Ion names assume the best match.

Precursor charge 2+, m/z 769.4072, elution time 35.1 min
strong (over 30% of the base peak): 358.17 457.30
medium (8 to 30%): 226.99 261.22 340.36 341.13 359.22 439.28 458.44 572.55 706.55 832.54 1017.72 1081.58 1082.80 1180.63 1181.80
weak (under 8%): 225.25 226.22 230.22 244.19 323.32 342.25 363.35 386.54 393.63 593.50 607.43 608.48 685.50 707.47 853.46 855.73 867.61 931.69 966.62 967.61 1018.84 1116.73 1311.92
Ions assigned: y2 (261.22), y3 (358.17), y4 (457.30), y5 (572.55), y6 (685.50), y7 (832.54), y8 (931.69), b2 (226.99), b6 (607.43), b7 (706.55), b8 (853.46), b9 (966.62), b10 (1081.58), b11 (1180.63), y2-NH3 (244.19), y3-H2O (340.36), y4-H2O (439.28), y3+i (359.22), y4+i (458.44), b7+i (707.47), b11+i (1181.80)
Candidates, best first: {"ILEGGHVM[+15.9949]IDVPNK": "confident"}
Modified residues: oxidation on M8; Elemental formula: C67H112N18O21S; Matched intensity: 79%; Bond coverage: 8 of 13; Source protein: Fibronectin type 3 and ankyrin repeat domains 1 protein (Fank1, Q9DAM9); Measured neutral mass: 1536.800 Da; Residues whose order the peaks leave open: E3-H6, N13-K14

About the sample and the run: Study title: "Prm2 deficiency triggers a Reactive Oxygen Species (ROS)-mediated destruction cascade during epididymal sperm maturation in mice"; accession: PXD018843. The sample analysed here came from Mus musculus. The peptides come from proteins digested with trypsin. Tandem mass spectra were obtained on LTQ Orbitrap Elite by means of CID fragmentation. Fragment tolerance: 0.5 m/z.